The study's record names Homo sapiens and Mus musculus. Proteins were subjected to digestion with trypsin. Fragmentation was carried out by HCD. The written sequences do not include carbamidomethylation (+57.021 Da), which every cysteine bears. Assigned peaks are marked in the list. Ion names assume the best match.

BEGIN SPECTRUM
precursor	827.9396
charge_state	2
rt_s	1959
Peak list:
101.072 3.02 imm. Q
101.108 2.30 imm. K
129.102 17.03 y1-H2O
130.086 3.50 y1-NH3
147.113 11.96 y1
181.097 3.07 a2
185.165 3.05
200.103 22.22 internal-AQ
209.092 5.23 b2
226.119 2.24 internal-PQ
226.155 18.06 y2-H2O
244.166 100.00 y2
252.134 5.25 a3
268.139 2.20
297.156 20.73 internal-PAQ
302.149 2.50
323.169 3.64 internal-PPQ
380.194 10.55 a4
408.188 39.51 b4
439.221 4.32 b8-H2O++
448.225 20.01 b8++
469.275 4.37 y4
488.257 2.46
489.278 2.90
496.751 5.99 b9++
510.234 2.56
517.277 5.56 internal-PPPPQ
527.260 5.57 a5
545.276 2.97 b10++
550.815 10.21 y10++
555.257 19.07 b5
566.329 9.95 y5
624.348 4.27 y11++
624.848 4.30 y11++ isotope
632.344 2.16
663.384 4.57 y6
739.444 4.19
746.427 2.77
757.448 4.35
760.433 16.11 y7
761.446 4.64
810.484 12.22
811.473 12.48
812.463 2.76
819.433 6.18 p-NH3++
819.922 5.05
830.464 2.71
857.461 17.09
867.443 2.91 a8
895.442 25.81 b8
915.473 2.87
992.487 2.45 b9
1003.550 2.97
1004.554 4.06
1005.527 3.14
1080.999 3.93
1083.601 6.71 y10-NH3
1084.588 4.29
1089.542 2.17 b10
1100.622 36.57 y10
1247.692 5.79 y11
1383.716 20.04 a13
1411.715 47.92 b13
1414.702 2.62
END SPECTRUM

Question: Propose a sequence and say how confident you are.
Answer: (-17.03)-QPAQFPSRPPPPQPK
Match confidence: 0.99

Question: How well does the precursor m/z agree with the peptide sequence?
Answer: The theoretical value, m/z 827.9386, yields a relative error of +1.2 ppm.

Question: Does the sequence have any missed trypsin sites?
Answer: It has none.

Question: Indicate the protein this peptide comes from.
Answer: Disintegrin and metalloproteinase domain-containing protein 9 (Adam9, Q61072, Mus musculus), residues 808 to 822.